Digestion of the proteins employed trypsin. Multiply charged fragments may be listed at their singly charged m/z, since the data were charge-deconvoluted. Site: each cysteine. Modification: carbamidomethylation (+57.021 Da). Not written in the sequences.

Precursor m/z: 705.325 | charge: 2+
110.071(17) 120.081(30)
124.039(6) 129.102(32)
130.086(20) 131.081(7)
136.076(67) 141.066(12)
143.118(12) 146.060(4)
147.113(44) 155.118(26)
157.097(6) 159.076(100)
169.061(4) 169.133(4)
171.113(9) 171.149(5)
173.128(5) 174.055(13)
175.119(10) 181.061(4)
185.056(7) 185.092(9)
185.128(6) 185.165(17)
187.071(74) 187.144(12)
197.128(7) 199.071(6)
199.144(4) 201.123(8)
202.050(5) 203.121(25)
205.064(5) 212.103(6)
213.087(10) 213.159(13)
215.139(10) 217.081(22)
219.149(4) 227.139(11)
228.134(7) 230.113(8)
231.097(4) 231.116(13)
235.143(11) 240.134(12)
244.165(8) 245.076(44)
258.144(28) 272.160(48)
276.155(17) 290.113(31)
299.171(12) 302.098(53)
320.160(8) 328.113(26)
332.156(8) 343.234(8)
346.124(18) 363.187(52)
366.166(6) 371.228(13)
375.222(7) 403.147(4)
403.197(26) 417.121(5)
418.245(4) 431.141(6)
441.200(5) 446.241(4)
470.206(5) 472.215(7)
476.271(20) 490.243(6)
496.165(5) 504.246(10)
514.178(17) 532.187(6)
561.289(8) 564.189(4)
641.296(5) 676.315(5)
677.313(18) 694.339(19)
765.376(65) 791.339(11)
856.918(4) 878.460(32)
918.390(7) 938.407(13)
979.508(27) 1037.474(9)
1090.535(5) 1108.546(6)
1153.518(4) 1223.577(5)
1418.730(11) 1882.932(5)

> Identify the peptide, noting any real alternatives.
DADETIAW(+31.99)ISEK (0.90)

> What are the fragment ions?
147.113 y1; 276.155 y2; 363.187 y3; 476.271 y4; 694.339 y5; 765.376 y6; 878.460 y7; 979.508 y8; 1108.546 y9; 1223.577 y10; 187.071 b2; 302.098 b3; 431.141 b4; 532.187 b5; 129.102 y1-H2O; 130.086 y1-NH3; 258.144 y2-H2O; 677.313 y5-NH3; 1090.535 y9-H2O; 169.061 b2-H2O; 514.178 b5-H2O; 159.076 a2; 403.147 a4; 173.128 internal-IS-CO; 185.128 internal-IA; 187.144 internal-TI-CO; 197.128 internal-TI-H2O; 199.071 internal-SE-H2O; 201.123 internal-IS; 213.087 internal-ET-H2O; 215.139 internal-TI; 217.081 internal-SE; 231.097 internal-ET; 245.076 internal-DE; 290.113 internal-AW(+31.99); 328.113 internal-DET-H2O; 346.124 internal-DET; 403.197 internal-IAW(+31.99); 504.246 internal-TIAW(+31.99)

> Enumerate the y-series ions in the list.
y1, y2, y3, y4, y5, y6, y7, y8, y9 and y10.

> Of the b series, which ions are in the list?
b2, b3, b4 and b5.

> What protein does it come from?
Spectrin alpha chain isoform X1 (LOC118262349, A0A9R0DVP7, Spodoptera frugiperda), residues 267 to 278; it is shared, with other genes numbering 1.